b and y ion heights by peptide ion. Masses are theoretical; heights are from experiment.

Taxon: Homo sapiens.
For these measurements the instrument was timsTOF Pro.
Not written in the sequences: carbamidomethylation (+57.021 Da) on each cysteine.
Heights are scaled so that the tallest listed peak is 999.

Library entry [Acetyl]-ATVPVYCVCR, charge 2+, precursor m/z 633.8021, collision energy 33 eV
434.218 494 y3
594.249 999 y4
757.312 629 y5
856.380 584 y6
953.433 247 y7

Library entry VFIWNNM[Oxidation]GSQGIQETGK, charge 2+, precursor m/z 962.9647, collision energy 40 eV
247.144 414 b2
305.182 999 y3
360.228 706 b3
434.225 478 y4
546.307 571 b4
562.283 535 y5
660.350 485 b5
732.389 692 y7
774.393 328 b6
921.429 300 b7
947.479 300 y9
1004.501 350 y10
1151.536 450 y11
1379.622 350 y13

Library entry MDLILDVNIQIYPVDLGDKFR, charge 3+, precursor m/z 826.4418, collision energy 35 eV
247.075 598 b2
360.159 666 b3
473.243 734 b4
605.317 999 y10++
782.430 363 y13++
800.422 416 b7
839.452 643 y14++
888.986 696 y15++
946.499 575 y16++
949.510 553 y8
1003.041 522 y17++
1046.563 719 y9
1059.583 416 y18++

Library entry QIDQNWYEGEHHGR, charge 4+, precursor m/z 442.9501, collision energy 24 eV
253.633 381 y4++
346.665 637 y6++
369.199 680 y3
411.186 999 y7++
492.718 649 y8++
506.258 312 y4
692.322 269 y6
821.365 337 y7

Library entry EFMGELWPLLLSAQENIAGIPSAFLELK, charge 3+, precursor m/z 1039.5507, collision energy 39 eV
260.197 544 y2
452.761 969 y8++
502.324 396 y4
594.223 999 b5
649.392 237 y5
707.307 455 b6
720.429 772 y6
807.461 465 y7
893.386 208 b7
904.514 514 y8
1017.598 455 y9
1074.619 277 y10
1103.523 455 b9
1112.633 396 y21++
1145.656 692 y11

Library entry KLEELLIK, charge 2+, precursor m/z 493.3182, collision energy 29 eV
260.197 435 y2
371.229 285 b3
373.281 238 y3
486.365 313 y4
500.271 61 b4
613.356 489 b5
615.408 612 y5
726.440 659 b6
744.450 836 y6
839.524 510 b7
857.534 999 y7

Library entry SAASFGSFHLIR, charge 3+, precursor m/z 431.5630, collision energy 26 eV
269.677 668 y4++
288.203 576 y2
343.211 390 y5++
415.238 397 y7++
532.288 450 y9++
538.346 397 y4
685.414 430 y5
772.446 999 y6
829.468 271 y7
976.536 377 y8

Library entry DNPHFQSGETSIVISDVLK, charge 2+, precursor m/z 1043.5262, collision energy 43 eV
327.130 678 b3
359.265 912 y3
464.189 984 b4
474.292 642 y4
561.324 642 y5
611.257 999 b5
674.408 635 y6
739.316 321 b6
773.477 460 y7
826.348 539 b7
973.593 430 y9
1012.412 350 b9
1200.492 430 b11
1260.705 139 y12
1313.576 700 b12
1347.737 335 y13
1412.644 277 b13

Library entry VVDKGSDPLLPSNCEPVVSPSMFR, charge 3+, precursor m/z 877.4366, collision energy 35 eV
322.187 181 y2
399.703 707 b8++
442.266 465 b4
456.245 625 b9++
499.287 370 b5
510.271 485 y9++
512.787 333 b10++
574.792 345 y10++
586.320 280 b6
637.313 390 y5
701.346 259 b7
711.829 284 y12++
724.345 769 y6
741.867 395 b14++
798.399 358 b8
803.871 896 y14++
806.388 999 b15++
823.413 201 y7
854.914 218 b16++
860.413 329 y15++
904.448 226 b17++
911.483 90 b9
922.482 160 y8
953.983 280 b18++
965.482 226 y17++
997.499 350 b19++
1019.534 300 y9
1024.567 407 b10
1148.577 206 y10
1322.695 90 b13
1611.768 177 b15

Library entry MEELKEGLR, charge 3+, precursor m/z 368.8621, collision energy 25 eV
261.090 532 b2
288.203 573 y2
301.685 585 y5++
345.224 851 y3
390.133 526 b3
474.267 999 y4
487.269 561 y8++
602.362 544 y5
715.446 337 y6
844.489 230 y7

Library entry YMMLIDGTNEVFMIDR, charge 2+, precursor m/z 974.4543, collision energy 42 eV
290.146 261 y2
295.111 244 b2
403.230 235 y3
426.152 151 b3
534.270 122 y4
539.236 999 b4
652.320 228 b5
681.339 417 y5
767.347 170 b6
780.407 261 y6
824.368 117 b7
909.450 335 y7
925.416 67 b8
1023.493 139 y8
1124.541 158 y9
1168.501 144 b10
1181.562 201 y10
1296.589 254 y11
1409.673 132 y12
1522.757 163 y13
1653.797 26 y14